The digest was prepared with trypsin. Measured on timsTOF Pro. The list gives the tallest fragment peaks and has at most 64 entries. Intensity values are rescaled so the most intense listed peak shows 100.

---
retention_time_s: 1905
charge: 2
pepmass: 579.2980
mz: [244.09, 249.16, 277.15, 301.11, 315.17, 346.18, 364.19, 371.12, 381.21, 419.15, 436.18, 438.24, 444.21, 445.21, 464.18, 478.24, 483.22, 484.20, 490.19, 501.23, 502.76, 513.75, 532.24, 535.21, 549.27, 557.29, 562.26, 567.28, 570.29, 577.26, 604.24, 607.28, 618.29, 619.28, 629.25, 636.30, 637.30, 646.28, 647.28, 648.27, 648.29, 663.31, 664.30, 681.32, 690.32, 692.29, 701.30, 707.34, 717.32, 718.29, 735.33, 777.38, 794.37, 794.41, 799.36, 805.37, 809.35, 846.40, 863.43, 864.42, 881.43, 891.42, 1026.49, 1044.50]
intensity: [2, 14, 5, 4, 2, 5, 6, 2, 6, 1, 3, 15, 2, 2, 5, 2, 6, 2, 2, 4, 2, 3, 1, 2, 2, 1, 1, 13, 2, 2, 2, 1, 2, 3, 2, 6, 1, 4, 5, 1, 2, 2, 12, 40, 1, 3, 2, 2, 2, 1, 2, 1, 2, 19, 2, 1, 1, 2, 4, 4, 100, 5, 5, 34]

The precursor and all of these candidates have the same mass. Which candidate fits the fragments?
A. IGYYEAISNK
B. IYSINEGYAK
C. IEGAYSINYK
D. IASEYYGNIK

IYSINEGYAK, option B. The number of matched b and y ions is 1 for A, 10 for B, 1 for C and 1 for D.

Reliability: 99%
Assignments: [(244.09, "internal NE"), (249.16, "a2"), (277.15, "b2"), (301.11, "internal NEG"), (315.17, "internal SIN"), (346.18, "b3-H2O"), (364.19, "b3"), (381.21, "y3"), (438.24, "y4"), (444.21, "internal SINE"), (464.18, "internal NEGY"), (513.75, "y9-H2O++"), (549.27, "y5-H2O"), (567.28, "y5"), (570.29, "precursor-H2O++"), (663.31, "y6-H2O"), (664.30, "y6-NH3"), (681.32, "y6"), (777.38, "b7"), (794.41, "y7"), (863.43, "y8-H2O"), (864.42, "y8-NH3"), (881.43, "y8"), (1026.49, "y9-H2O"), (1044.50, "y9")]